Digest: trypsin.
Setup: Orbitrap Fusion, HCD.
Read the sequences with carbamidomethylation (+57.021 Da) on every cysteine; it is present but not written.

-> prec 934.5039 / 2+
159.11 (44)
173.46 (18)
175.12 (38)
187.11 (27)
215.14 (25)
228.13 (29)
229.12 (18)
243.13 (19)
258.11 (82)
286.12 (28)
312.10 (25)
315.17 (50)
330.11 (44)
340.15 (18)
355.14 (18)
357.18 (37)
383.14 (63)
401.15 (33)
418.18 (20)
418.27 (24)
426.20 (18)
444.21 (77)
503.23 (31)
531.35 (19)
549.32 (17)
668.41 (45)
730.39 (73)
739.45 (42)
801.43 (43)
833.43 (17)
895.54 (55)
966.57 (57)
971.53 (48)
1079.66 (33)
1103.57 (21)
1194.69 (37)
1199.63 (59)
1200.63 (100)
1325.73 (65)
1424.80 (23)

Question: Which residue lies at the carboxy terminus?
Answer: Lysine [K].

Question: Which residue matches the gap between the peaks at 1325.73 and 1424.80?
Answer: They sit 99.07 apart, and that matches valine (V) (residue mass 99.07).

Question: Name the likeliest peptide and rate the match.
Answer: {"SVQEVMDLAGVAHLSALK": "almost certain"}

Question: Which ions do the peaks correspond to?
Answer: 159.11 (a2); 187.11 (b2); 228.13 (internal VQ); 229.12 (internal EV); 258.11 (internal QE); 315.17 (b3); 357.18 (internal VQE); 418.27 (y4); 426.20 (b4-H2O); 444.21 (b4); 531.35 (y5); 668.41 (y6); 739.45 (y7); 895.54 (y9); 966.57 (y10); 1079.66 (y11); 1194.69 (y12); 1325.73 (y13); 1424.80 (y14)